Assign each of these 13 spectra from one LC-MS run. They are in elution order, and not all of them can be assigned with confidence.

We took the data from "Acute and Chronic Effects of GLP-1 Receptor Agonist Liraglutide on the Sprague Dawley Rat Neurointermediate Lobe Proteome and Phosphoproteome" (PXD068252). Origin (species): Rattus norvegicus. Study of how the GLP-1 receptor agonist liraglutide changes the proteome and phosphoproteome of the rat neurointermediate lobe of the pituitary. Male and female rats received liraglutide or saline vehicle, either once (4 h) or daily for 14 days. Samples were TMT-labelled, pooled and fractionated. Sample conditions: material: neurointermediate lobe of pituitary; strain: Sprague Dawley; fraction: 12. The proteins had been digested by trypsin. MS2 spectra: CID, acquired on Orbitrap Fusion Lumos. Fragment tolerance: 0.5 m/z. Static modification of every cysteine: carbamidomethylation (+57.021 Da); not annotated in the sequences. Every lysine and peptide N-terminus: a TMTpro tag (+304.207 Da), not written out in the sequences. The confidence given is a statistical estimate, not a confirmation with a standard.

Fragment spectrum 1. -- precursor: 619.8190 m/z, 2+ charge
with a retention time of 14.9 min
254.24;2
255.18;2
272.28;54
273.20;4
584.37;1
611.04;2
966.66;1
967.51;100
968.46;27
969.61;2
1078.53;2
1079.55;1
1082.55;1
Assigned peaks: y2 = 272.28, b7 = 967.51, b7 M+1 = 968.46
Suggested sequence: SSSSQADPR
How sure: 0.60
Precursor neutral mass: 1237.623 Da

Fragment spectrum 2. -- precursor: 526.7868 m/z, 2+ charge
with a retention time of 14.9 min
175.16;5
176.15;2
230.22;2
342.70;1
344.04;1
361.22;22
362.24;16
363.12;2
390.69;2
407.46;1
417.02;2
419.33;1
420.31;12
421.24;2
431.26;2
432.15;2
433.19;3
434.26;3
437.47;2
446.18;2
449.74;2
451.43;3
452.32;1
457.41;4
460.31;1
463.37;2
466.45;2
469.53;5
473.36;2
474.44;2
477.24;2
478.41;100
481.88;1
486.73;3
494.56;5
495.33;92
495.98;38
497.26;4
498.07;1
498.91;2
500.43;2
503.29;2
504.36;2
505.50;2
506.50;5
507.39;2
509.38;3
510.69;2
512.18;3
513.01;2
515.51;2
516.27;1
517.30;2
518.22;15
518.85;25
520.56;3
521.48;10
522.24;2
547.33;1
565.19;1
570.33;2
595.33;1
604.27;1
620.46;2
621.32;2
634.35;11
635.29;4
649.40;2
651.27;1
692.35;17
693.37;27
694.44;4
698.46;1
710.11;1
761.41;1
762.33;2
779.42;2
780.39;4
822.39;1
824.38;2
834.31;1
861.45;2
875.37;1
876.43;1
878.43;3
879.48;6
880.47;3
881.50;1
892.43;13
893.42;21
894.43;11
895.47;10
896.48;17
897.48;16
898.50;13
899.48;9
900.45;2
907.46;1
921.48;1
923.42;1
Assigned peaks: y1 = 175.16, y3 = 361.22, b1 = 433.19, b4 = 692.35, b5 = 779.42, b6 = 878.43, b6-NH3 = 861.45
Suggested sequence: QSGDSVR
How sure: 0.85
Modified residues: only the fixed ones | Chemical formula: C36[13C]7H74N12[15N]2O16 | Share of listed intensity explained: 8% | Source protein: Unconventional myosin-XVIIIa (Myo18a, D3ZFD0) | Precursor neutral mass: 1051.559 Da | Order not fixed by the main ion series: S2-D4

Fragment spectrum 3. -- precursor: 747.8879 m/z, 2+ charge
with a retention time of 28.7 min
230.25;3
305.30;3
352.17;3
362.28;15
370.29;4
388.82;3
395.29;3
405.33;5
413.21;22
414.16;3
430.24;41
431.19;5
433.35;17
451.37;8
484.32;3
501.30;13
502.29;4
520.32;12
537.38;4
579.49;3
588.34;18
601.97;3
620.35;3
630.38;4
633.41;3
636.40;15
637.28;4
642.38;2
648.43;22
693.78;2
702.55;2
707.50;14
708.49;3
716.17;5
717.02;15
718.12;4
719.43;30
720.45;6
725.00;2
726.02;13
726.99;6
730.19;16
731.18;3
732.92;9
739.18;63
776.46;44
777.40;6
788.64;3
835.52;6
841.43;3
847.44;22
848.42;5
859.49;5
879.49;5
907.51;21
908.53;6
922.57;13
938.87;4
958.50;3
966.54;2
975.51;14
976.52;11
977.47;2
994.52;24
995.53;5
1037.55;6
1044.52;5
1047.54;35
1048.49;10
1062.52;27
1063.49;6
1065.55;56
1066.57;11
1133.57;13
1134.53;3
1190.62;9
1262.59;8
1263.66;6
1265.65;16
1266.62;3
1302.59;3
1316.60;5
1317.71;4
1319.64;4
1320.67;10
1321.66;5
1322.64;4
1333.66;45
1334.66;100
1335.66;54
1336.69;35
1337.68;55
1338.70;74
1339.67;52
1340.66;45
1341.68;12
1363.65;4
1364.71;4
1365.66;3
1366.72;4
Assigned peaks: y4 = 430.24, y5 = 501.30, y6 = 588.34, y9 = 847.44, y10 = 975.51, y11 = 1062.52, y12 = 1133.57, b1 = 362.28, b2 = 433.35, b3 = 520.32, b4 = 648.43, b7 = 907.51, b8 = 994.52, b9 = 1065.55, b12 = 1320.67, y4-NH3 = 413.21, y5-NH3 = 484.32, y10-NH3 = 958.50, y11-H2O = 1044.52, b4-H2O = 630.38, b9-H2O = 1047.54, b12-H2O = 1302.59, a2 = 405.33, a4 = 620.35, a7 = 879.49, a8 = 966.54, a9 = 1037.55, y7 or b5 = 719.43, y8 or b6 = 776.46, precursor-H2O++ = 739.18, y4-NH3 M+1 = 414.16, y4 M+1 = 431.19, y9 M+1 = 848.42, b7 M+1 = 908.53, b8 M+1 = 995.53, y11 M+1 = 1063.49, b9 M+1 = 1066.57, y12 M+1 = 1134.53, b12 M+1 = 1321.66
Suggested sequence: GASQAGMSAPGTR
How sure: 0.99
Modified residues: only the fixed ones | Chemical formula: C54[13C]7H104N18[15N]2O21S | Share of listed intensity explained: 44% | Precursor neutral mass: 1493.761 Da | Order not fixed by the main ion series: A5-M7, P10-T12

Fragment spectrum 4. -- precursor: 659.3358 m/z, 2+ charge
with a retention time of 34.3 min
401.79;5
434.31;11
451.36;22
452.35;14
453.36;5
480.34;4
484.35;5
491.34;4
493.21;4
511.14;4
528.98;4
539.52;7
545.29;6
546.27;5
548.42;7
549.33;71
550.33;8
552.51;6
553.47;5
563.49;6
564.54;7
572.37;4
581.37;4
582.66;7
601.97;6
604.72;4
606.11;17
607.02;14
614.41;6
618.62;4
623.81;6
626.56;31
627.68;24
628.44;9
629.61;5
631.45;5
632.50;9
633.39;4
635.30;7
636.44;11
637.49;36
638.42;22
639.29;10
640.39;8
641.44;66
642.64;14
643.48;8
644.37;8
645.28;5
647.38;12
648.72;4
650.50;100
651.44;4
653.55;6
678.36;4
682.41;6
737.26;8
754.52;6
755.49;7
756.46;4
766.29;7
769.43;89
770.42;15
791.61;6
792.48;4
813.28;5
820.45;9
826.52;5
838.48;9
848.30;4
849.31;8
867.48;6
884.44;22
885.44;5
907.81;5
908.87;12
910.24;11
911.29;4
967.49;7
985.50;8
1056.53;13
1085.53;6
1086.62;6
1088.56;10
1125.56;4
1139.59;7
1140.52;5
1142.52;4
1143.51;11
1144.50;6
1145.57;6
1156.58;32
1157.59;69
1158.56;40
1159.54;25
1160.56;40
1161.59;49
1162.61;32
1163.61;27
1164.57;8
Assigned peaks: y4 = 480.34, y5 = 581.37, y6 = 682.41, y7 = 769.43, y8 = 884.44, b1 = 434.31, b2 = 549.33, b3 = 636.44, b4 = 737.26, b5 = 838.48, b6 = 985.50, b7 = 1056.53, b8 = 1143.51, b5-H2O = 820.45, b6-H2O = 967.49, b8-H2O = 1125.56, precursor-H2O++ = 650.50, b2 M+1 = 550.33, y7 M+1 = 770.42, y8 M+1 = 885.44, b8 M+1 = 1144.50
Suggested sequence: EDSTTFASR
How sure: 0.99
Modified residues: only the fixed ones | Chemical formula: C49[13C]7H89N13[15N]2O21 | Share of listed intensity explained: 31% | Precursor neutral mass: 1316.657 Da | Order not fixed by the main ion series: none

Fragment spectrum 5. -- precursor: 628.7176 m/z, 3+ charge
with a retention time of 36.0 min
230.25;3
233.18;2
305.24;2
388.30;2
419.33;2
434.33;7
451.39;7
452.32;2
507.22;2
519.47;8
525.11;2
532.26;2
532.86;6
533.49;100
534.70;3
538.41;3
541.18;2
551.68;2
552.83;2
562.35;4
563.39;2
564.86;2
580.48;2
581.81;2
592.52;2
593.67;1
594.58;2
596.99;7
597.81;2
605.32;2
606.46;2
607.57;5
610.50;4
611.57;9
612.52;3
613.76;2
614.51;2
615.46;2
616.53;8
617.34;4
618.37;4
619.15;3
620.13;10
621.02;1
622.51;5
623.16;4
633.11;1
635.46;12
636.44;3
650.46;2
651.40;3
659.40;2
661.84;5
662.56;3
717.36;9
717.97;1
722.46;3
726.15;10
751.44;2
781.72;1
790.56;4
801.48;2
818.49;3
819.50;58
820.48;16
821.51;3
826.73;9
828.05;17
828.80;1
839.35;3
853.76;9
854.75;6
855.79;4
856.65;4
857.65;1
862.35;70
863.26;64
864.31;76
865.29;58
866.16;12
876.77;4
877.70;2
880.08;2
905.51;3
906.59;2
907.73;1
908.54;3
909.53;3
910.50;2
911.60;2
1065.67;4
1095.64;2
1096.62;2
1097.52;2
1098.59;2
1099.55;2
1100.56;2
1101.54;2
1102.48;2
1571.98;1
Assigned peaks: y1 = 451.39, y2 = 538.41, y3 = 635.46, y4 = 722.46, y5 = 819.50, y8++ = 726.15, b2 = 562.35, b4 = 1065.67, b4++ = 533.49, b5++ = 581.81, b6-H2O++ or b3-NH3 = 616.53, b8++ or y8-H2O++ = 717.36, y1 M+1 = 452.32, b2 M+1 = 563.39, y3 M+1 = 636.44, y5 M+1 = 820.48
Suggested sequence: EQAKPSPSK
How sure: 0.99
Modified residues: only the fixed ones | Chemical formula: C65[13C]21H145N15[15N]6O24 | Share of listed intensity explained: 31% | Source protein: RalA-binding protein 1 (Ralbp1, Q62796) | Precursor neutral mass: 1883.131 Da | Order not fixed by the main ion series: A3-K4

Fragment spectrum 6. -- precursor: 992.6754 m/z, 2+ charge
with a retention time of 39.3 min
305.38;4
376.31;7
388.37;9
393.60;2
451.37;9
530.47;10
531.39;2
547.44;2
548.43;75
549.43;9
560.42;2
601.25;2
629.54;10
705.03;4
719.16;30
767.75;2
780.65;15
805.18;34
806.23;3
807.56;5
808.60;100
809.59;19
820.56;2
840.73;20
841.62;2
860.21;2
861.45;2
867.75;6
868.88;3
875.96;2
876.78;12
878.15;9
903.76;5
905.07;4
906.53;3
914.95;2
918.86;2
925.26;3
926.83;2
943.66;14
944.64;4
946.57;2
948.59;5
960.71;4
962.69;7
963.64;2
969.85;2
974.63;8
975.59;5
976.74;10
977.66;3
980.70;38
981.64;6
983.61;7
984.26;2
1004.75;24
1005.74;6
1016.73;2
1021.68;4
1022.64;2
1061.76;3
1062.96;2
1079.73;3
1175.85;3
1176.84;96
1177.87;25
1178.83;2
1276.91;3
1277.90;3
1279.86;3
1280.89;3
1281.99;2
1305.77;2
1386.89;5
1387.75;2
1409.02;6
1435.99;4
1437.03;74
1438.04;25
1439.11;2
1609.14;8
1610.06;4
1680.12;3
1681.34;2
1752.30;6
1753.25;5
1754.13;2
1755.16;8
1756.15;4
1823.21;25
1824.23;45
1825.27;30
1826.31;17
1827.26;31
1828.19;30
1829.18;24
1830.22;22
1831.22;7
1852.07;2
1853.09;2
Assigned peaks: y1 = 451.37, y2 = 548.43, y3 = 980.70, y4 = 1079.73, y5 = 1176.84, y6 = 1609.14, y6++ = 805.18, b1 = 376.31, b2 = 808.60, b4 = 1004.75, b5 = 1437.03, b5++ = 719.16, y2-H2O = 530.47, y3-H2O = 962.69, y4-H2O = 1061.76, a2 = 780.65, a4 = 976.74, a5 = 1409.02, y2 M+1 = 549.43, b2 M+1 = 809.59, y3 M+1 = 981.64, b4 M+1 = 1005.74, y4-H2O M+1 = 1062.96, y5 M+1 = 1177.87, b5 M+1 = 1438.04, y6 M+1 = 1610.06
Suggested sequence: AKPVKPK
How sure: 0.99
Modified residues: only the fixed ones | Chemical formula: C68[13C]28H166N14[15N]8O20 | Share of listed intensity explained: 57% | Source protein: Histone H1.0 (H1-0, P43278) | Precursor neutral mass: 1983.336 Da | Order not fixed by the main ion series: none

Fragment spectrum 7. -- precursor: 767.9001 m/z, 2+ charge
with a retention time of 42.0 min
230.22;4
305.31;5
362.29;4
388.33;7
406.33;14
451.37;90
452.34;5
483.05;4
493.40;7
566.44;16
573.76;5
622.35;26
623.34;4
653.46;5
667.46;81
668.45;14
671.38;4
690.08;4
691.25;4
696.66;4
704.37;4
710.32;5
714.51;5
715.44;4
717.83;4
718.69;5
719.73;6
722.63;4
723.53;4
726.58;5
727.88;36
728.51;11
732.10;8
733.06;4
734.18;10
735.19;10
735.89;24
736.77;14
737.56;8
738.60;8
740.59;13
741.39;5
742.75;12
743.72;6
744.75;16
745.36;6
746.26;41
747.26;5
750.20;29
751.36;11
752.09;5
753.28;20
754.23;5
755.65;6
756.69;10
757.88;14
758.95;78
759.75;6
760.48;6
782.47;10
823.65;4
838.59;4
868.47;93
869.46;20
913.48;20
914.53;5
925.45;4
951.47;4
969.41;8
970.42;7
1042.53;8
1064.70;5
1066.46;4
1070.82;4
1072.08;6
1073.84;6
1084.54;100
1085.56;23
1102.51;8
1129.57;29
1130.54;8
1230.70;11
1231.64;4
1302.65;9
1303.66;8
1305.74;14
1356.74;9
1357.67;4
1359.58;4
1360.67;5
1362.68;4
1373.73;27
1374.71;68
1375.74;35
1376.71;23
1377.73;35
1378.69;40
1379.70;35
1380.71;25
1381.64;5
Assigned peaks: y1 = 451.37, y2 = 566.44, y3 = 667.46, y4 = 782.47, y5 = 913.48, y6 = 1042.53, y7 = 1129.57, b1 = 406.33, b2 = 493.40, b3 = 622.35, b4 = 753.28, b5 = 868.47, b6 = 969.41, b7 = 1084.54, b6-H2O = 951.47, b7-H2O = 1066.46, precursor-H2O++ = 758.95, y1 M+1 = 452.34, b3 M+1 = 623.34, y3 M+1 = 668.45, b4 M+1 = 754.23, b5 M+1 = 869.46, y5 M+1 = 914.53, b7 M+1 = 1085.56, y7 M+1 = 1130.54
Suggested sequence: TSEMDTDK
How sure: 0.99
Modified residues: only the fixed ones | Chemical formula: C51[13C]14H109N11[15N]4O24S | Share of listed intensity explained: 46% | Source protein: 60S ribosomal export protein NMD3 (Nmd3, F6PUQ7) | Precursor neutral mass: 1533.786 Da | Order not fixed by the main ion series: none

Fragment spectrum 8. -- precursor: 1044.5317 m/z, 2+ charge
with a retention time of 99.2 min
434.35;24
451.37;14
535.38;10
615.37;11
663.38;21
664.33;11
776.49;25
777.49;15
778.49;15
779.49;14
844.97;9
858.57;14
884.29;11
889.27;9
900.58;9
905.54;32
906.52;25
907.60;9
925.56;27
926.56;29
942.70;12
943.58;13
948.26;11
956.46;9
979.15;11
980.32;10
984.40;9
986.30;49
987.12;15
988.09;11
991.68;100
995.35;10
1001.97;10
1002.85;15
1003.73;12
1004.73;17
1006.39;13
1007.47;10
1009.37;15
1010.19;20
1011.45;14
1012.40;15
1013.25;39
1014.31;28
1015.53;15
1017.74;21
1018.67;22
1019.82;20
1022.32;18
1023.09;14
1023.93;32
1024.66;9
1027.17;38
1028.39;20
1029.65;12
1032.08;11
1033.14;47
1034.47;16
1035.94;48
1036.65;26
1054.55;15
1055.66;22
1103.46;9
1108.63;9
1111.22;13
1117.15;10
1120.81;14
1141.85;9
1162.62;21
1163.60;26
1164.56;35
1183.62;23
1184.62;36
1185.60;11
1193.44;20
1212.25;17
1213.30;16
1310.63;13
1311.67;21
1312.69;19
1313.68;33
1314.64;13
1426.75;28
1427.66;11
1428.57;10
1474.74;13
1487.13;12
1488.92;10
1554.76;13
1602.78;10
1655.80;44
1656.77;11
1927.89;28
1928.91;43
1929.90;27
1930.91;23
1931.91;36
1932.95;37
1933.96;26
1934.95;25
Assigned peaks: y5 = 615.37, y6 = 778.49, y7 = 925.56, y8 = 1054.55, y9 = 1183.62, b1 = 434.35, b2 = 535.38, b3 = 663.38, b4 = 776.49, b5 = 905.54, b6 = 1034.47, b7 = 1163.60, b8 = 1310.63, precursor-H2O++ = 1035.94, b3 M+1 = 664.33, b4 M+1 = 777.49
Suggested sequence: ETQLEEEFYQQALR
How sure: 0.90
Modified residues: only the fixed ones | Chemical formula: C86[13C]7H143N21[15N]2O31 | Share of listed intensity explained: 17% | Source protein: Serine--tRNA ligase, mitochondrial (Sars2, D3ZM09) | Precursor neutral mass: 2087.049 Da | Order not fixed by the main ion series: Q10-R14

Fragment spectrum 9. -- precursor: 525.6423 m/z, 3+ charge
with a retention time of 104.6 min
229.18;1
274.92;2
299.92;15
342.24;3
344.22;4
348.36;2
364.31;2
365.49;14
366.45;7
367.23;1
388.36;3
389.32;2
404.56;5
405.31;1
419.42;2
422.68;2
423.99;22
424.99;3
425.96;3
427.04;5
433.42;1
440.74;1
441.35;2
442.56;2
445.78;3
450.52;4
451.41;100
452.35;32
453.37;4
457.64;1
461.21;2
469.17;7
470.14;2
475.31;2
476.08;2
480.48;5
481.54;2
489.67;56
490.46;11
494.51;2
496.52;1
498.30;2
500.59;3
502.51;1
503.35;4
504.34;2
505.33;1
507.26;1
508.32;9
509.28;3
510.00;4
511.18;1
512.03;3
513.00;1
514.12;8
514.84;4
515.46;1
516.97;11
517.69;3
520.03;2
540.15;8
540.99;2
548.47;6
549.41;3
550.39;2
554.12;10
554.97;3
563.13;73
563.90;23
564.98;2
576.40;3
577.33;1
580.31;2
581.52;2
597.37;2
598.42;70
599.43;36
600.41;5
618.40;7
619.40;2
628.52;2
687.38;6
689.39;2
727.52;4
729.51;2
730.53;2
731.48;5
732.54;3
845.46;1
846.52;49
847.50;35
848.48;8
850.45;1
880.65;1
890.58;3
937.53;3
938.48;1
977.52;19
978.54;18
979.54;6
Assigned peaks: y1 = 451.41, y2 = 598.42, y2++ = 299.92, y3 = 729.51, y3++ = 365.49, b2 = 503.35, b3 = 618.40, b4 = 731.48, b5 = 846.52, b5++ = 423.99, b6 = 977.52, b6++ = 489.67, b7++ = 563.13, b7-H2O++ = 554.12, y1 M+1 = 452.35, y2 M+1 = 599.43, b3 M+1 = 619.40, b4 M+1 = 732.54
Suggested sequence: VVDLDMFK
How sure: 0.99
Modified residues: only the fixed ones | Chemical formula: C60[13C]14H121N11[15N]4O19S | Share of listed intensity explained: 62% | Source protein: Prolyl endopeptidase-like (Prepl, Q5HZA6) | Precursor neutral mass: 1573.905 Da | Order not fixed by the main ion series: V1-V2

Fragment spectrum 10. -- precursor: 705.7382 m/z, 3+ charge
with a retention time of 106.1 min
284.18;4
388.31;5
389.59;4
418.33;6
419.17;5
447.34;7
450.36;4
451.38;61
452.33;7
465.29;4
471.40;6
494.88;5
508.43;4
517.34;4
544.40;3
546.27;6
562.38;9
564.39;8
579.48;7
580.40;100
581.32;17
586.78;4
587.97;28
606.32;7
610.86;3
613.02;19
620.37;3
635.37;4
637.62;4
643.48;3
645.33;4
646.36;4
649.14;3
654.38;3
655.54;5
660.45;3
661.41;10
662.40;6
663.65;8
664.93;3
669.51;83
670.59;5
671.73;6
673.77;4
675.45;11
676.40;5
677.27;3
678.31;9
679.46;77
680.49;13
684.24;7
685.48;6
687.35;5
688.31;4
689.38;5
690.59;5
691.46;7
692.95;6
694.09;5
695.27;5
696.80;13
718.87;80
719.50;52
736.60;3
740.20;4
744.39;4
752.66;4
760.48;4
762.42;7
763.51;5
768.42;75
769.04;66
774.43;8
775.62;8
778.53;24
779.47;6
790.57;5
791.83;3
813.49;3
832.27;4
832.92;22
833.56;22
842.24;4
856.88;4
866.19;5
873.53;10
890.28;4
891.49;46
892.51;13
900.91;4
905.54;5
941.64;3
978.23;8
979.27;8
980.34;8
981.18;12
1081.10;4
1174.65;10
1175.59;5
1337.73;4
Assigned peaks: y1 = 451.38, y2 = 580.40, y3 = 679.46, y4 = 778.53, y5 = 941.64, y6++ = 564.39, y7++ = 613.02, b1 = 418.33, b3 = 562.38, b4 = 675.45, b5 = 762.42, b6 = 891.49, b8 = 1174.65, b8++ = 587.97, b9 = 1337.73, b9++ = 669.51, b10++ = 718.87, b11++ = 768.42, b12++ = 832.92, y3-H2O = 661.41, y4-H2O = 760.48, b3-H2O = 544.40, b6-H2O = 873.53, y1 M+1 = 452.33, y2 M+1 = 581.32, b4 M+1 = 676.40, y3 M+1 = 680.49, y4 M+1 = 779.47, b6 M+1 = 892.51, b8 M+1 = 1175.59
Suggested sequence: ISGLSEPWYVVEK
How sure: 0.99
Modified residues: only the fixed ones | Chemical formula: C87[13C]14H157N17[15N]4O27 | Share of listed intensity explained: 61% | Source protein: Mitochondrial tRNA-specific 2-thiouridylase 1 (Trmu, B1WC37) | Precursor neutral mass: 2114.193 Da | Order not fixed by the main ion series: S2-G3

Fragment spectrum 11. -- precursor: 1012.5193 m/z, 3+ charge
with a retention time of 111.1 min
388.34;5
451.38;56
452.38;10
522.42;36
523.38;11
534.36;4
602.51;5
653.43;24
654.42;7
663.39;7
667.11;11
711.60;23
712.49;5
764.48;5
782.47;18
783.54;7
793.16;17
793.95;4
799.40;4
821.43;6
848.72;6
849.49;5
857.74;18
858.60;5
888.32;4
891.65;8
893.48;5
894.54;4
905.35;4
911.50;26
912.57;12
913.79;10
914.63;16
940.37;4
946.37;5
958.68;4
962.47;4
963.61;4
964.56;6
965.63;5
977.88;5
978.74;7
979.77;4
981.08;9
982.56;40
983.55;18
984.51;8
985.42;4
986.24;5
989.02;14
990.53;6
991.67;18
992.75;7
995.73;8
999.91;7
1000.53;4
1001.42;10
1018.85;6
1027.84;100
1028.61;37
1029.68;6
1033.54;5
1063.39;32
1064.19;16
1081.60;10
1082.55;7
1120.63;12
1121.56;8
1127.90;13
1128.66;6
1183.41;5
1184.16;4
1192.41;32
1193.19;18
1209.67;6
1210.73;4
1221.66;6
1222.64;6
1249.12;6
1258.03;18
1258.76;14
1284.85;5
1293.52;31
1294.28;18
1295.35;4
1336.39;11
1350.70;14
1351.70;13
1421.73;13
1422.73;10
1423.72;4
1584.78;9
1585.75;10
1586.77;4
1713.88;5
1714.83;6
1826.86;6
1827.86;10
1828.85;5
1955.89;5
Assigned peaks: y1 = 451.38, y2 = 522.42, y3 = 653.43, y4 = 782.47, y5 = 911.50, y6 = 982.56, y7 = 1081.60, y8 = 1209.67, y14++ = 958.68, b3 = 534.36, b4 = 663.39, b6 = 821.43, b9 = 1120.63, b10 = 1221.66, b11 = 1350.70, b12 = 1421.73, b12++ = 711.60, b13 = 1584.78, b13++ = 793.16, b14 = 1713.88, b14++ = 857.74, b15 = 1826.86, b17++ = 1027.84, b18++ = 1063.39, b19++ = 1127.90, b20++ = 1192.41, b21++ = 1258.03, b22++ = 1293.52, y4-H2O = 764.48, y5-H2O = 893.48, y6-H2O = 964.56, b11-H2O++ = 667.11, y1 M+1 = 452.38, y2 M+1 = 523.38, y3 M+1 = 654.42, y4 M+1 = 783.54, y5 M+1 = 912.57, y6 M+1 = 983.55, y7 M+1 = 1082.55, b9 M+1 = 1121.56, y8 M+1 = 1210.73, b11 M+1 = 1351.70, b12 M+1 = 1422.73, b13 M+1 = 1585.75, b14 M+1 = 1714.83
Suggested sequence: AGTEGTGELTEAYELQVAEEMAK
How sure: 0.99
Modified residues: only the fixed ones | Chemical formula: C118[13C]14H213N27[15N]4O47S | Share of listed intensity explained: 64% | Precursor neutral mass: 3034.536 Da | Order not fixed by the main ion series: A1-T3, G5-T6, G7-L9

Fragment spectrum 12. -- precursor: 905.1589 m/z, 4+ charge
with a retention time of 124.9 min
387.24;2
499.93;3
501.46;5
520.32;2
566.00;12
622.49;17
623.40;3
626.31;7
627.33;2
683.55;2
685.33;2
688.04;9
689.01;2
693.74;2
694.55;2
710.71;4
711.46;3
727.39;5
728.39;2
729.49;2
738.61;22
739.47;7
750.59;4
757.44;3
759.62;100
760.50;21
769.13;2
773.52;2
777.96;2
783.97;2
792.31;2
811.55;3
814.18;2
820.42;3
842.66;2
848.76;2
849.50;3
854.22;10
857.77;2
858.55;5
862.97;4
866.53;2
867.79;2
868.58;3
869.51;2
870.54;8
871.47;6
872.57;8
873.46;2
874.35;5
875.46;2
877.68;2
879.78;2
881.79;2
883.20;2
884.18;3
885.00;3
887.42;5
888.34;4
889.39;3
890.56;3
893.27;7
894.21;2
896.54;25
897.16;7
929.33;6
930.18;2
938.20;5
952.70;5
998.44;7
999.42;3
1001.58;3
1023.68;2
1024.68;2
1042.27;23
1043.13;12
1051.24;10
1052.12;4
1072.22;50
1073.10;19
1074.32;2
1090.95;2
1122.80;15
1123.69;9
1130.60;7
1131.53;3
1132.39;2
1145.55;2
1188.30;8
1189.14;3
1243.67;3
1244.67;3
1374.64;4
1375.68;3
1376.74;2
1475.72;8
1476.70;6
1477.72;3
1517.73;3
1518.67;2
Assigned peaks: y9 = 998.44, y14 = 1517.73, y14++ = 759.62, y16++ = 872.57, y17++ = 952.70, y20++ = 1072.22, y21++ = 1122.80, b3 = 757.44, b4 = 870.54, b5 = 1001.58, b6 = 1130.60, b6++ = 566.00, b7 = 1243.67, b7++ = 622.49, b8++ = 688.04, b9 = 1475.72, b9++ = 738.61, b15++ = 1051.24, b15-H2O++ = 1042.27, y9 M+1 = 999.42, b6 M+1 = 1131.53, b9 M+1 = 1476.70, y14 M+1 = 1518.67
Suggested sequence: CEYLMELMTPAACPEPPPEVPTDGDHDEL
How sure: 0.99
Modified residues: only the fixed ones | Chemical formula: C149[13C]7H238N34[15N]2O54S4 | Share of listed intensity explained: 51% | Source protein: Glucosidase 2 subunit beta (Prkcsh, F7EM53) | Precursor neutral mass: 3616.606 Da | Order not fixed by the main ion series: C1-Y3, P10-A12, P14-E15, P16-V20, P21-L29

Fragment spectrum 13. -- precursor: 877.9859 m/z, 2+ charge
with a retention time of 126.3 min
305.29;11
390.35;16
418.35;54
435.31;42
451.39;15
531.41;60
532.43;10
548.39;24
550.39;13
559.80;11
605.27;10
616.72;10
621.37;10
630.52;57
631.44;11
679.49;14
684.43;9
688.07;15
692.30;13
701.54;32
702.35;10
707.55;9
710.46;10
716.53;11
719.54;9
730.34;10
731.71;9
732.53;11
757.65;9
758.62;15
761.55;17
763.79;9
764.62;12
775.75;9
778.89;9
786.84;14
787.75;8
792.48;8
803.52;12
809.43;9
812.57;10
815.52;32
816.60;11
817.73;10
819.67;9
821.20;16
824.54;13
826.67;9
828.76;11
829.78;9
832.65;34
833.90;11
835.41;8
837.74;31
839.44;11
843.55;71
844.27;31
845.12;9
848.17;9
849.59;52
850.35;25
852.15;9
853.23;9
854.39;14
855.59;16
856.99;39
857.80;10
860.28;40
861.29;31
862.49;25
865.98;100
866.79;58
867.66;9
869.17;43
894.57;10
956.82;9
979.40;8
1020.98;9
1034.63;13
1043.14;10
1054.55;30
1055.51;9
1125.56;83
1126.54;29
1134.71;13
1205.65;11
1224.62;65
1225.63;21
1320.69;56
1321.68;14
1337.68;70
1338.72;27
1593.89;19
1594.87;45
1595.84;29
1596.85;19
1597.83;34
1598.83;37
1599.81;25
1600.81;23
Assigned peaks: y3 = 435.31, y4 = 550.39, y5 = 621.37, y7 = 894.57, y8 = 1054.55, y9 = 1125.56, y10 = 1224.62, y11 = 1337.68, b1 = 418.35, b2 = 531.41, b3 = 630.52, b4 = 701.54, b7 = 1134.71, b8 = 1205.65, b9 = 1320.69, b5-H2O = 843.55, a1 = 390.35, precursor-H2O++ = 869.17, b2 M+1 = 532.43, b3 M+1 = 631.44, b4 M+1 = 702.35, y8 M+1 = 1055.51, y9 M+1 = 1126.54, y10 M+1 = 1225.63, b9 M+1 = 1321.68, y11 M+1 = 1338.72
Suggested sequence: LLVACCLADIFR
How sure: 0.99
Modified residues: only the fixed ones | Chemical formula: C72[13C]7H132N18[15N]2O20S2 | Share of listed intensity explained: 40% | Precursor neutral mass: 1753.957 Da | Order not fixed by the main ion series: C6-L7, I10-R12